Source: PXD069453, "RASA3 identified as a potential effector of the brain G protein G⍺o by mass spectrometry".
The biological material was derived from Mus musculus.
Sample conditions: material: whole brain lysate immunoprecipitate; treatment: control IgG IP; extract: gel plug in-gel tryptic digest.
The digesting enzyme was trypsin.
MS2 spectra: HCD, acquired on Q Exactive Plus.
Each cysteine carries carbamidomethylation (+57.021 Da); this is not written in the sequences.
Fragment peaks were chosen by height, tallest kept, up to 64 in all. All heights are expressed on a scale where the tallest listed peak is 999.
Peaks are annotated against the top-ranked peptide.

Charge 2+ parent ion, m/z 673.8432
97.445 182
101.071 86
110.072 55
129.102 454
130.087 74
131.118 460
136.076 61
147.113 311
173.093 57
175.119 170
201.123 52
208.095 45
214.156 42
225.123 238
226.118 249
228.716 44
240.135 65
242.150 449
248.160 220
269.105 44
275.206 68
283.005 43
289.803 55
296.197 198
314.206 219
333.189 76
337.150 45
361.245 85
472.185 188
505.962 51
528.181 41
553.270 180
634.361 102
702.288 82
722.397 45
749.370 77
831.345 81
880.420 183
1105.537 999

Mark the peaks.
y1+ (147.113), y2+ (275.206), y5+ (634.361), y7+ (880.420), y9+ (1105.537), y9++ (553.270), b2+ (242.150), y1-H2O+ (129.102), y1-NH3+ (130.087), b2-NH3+ (225.123), a2+ (214.156), internal QP (226.118), internal PQMD (472.185), immonium Q (101.071)

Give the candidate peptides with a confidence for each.
IQPQMDMVEKK
Estimated probability: 99%

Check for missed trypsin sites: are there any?
1 in total, after K10.